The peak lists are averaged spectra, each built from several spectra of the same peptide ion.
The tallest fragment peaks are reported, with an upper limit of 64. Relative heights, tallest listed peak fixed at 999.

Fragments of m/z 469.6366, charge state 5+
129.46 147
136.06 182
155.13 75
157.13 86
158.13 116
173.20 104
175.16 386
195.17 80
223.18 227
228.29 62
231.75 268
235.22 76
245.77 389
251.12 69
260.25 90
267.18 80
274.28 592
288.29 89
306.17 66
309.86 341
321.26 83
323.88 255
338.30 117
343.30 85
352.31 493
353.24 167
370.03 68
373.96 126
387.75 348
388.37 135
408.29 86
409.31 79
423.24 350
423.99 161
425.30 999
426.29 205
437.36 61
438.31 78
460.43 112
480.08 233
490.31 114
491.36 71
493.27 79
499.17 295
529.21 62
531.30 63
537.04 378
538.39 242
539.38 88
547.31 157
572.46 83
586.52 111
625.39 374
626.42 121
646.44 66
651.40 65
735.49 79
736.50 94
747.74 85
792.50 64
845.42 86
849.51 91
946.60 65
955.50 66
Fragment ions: y1 at 175.16, y2 at 338.30, y3 at 425.30, y4 at 538.39, y5 at 625.39, b2 at 195.17, b5 at 490.31, b5^2 at 245.77, b6 at 547.31, b6^2 at 274.28, b7 at 646.44, b7^2 at 323.88, b8^2 at 352.31, b9^2 at 387.75, b10 at 845.42, b10^2 at 423.24, b12^2 at 537.04, b13^2 at 586.52, b16^3 at 499.17, y1-H2O at 157.13, y1-NH3 at 158.13, y2-NH3 at 321.26, y3-NH3 at 408.29, y6-H2O at 735.49, b6-H2O at 529.21, b11^2 or b15^3 at 480.08, y22^3 or y6-NH3 at 736.50, immonium Y at 136.06, y3 iso1 at 426.29, y4 iso1 at 539.38, y5 iso1 at 626.42
Candidates:
  HGTGHGVGAALNVHEGPQSISYR	confident
Modified residues: none
Elemental formula: C100H154N34O32
Intensity explained: 68%
Order taken from the database: H1-G2, T3-H5, L11-N12, H14-G16, P17-Q18

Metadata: Sampled organism(s): Zea mays. Fragmentation type: HCD. The fragment scans are low resolution (about ±0.5 m/z).